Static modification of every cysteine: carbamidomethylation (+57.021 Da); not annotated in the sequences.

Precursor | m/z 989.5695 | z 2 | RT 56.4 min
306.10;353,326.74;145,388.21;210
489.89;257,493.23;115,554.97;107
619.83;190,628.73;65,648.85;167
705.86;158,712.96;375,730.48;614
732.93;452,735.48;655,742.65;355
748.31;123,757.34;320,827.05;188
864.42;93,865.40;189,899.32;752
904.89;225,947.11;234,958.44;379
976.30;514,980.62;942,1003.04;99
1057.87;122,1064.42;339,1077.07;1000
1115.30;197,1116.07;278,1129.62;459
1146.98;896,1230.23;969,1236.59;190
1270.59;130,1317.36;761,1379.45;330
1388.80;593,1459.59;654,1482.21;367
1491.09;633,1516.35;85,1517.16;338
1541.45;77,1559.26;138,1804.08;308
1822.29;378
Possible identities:
  VAYKGAASDIIFQLLGGVR	secure
PTMs: none
Elemental formula: C91H148N24O25
Theoretical neutral mass: 1977.1047 Da
Precursor mass error: +10.0 ppm
Bonds covered: 9 of 18
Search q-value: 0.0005
Source protein: Inosine-5'-monophosphate dehydrogenase (guaB, A0A2T5IIF9)
Location: 427-445
Taxon: Trichococcus patagoniensis
Residues whose order the peaks leave open: V1-A2, Y3-G5, D9-I10, I11-F12, Q13-L15, G16-V18
Explained peaks:
306.10 → a3
388.21 → y4
742.65 → y7
748.31 → b8
904.89 → y17^2
958.44 → b10-H2O
976.30 → b10
980.62 → precursor-H2O^2
1236.59 → b12
1317.36 → y12
1388.80 → y13
1459.59 → y14
1804.08 → b18

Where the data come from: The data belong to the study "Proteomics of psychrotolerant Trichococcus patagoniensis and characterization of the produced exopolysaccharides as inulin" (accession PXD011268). The sample material stems from Trichococcus patagoniensis. Experimental condition: strain: DSM 18806T; material: cells; treatment: growth at 30 °C; extract: French press lysate, in-gel tryptic digest; fraction: gel slice b. The proteins had been digested by trypsin. How were the spectra acquired? On LTQ Orbitrap, using CID. Low-resolution MS/MS; allow 0.5 m/z on fragment masses.